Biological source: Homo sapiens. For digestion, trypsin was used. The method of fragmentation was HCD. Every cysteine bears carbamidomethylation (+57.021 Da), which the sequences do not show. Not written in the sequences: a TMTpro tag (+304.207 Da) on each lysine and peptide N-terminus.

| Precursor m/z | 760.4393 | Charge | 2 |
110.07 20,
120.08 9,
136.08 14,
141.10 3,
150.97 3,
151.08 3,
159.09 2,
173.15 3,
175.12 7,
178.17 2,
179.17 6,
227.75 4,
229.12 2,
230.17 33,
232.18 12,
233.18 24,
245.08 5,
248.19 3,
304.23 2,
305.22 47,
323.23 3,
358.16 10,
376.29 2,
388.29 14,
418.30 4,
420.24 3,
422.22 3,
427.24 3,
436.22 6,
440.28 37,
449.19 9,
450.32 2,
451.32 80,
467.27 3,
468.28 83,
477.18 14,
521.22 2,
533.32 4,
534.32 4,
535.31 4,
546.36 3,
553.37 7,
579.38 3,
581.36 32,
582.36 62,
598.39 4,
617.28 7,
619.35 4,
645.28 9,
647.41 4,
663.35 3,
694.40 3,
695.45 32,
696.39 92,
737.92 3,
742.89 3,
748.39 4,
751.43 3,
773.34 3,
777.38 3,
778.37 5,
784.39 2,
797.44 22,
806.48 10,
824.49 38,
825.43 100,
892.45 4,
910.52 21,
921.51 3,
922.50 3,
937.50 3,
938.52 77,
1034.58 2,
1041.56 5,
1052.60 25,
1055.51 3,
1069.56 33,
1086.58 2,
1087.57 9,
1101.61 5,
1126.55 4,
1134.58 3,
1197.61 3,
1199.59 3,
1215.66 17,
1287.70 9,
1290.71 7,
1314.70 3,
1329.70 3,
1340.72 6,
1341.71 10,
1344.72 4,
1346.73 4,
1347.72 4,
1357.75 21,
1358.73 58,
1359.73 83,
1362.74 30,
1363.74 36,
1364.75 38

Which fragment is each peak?
y1 +K at 451.32; y2 +M at 582.36; y3 +L at 695.45; y4 +E at 824.49; y6 +LD at 1052.60; b1 +Y at 468.28; b2 +L at 581.36; b3 +D at 696.39; b4 +E at 825.43; b5 +L at 938.52; b6 +M at 1069.56; y4-H2O at 806.48; y5-H2O at 921.51; y5-NH3 at 922.50; y6-H2O at 1034.58; a1 at 440.28; a2 at 553.37; a4 at 797.44; a5 at 910.52; a6 at 1041.56; p-H2O²⁺ at 751.43; internal LD at 229.12; internal DE at 245.08; internal LDE at 358.16; Imm-Y at 136.08; intact tag at 305.22

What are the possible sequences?
YLDELMK 99%